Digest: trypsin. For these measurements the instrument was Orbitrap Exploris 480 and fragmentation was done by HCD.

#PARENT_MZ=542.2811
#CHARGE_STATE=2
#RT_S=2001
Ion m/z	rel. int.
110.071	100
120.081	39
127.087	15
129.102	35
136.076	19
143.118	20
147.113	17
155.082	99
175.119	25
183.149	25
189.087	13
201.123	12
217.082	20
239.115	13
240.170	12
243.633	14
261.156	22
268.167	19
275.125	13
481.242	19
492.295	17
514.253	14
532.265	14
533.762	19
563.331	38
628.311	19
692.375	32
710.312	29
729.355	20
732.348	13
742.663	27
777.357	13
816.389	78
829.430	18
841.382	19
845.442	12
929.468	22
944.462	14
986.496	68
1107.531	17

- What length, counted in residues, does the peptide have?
  Number of residues: 10.

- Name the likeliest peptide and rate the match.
  1) PGISTFGYNK (fairly confident, 90%)

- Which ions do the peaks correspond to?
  {"155.08": "b2", "816.39": "y7", "986.50": "y9", "120.08": "imm F", "129.10": "y1-H2O", "929.47": "y8", "261.16": "y2", "729.36": "y6", "268.17": "b3", "481.24": "y4", "533.76": "precursor-NH3++", "628.31": "y5", "136.08": "imm Y", "147.11": "y1", "127.09": "a2", "189.09": "internal ST", "240.17": "a3", "201.12": "internal IS"}

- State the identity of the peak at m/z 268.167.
  The ion b3 accounts for m/z 268.167: the first 3 residues (PGI), charge 1+.

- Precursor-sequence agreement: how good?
  The m/z calculates to 542.2771, so the error is +7.4 ppm.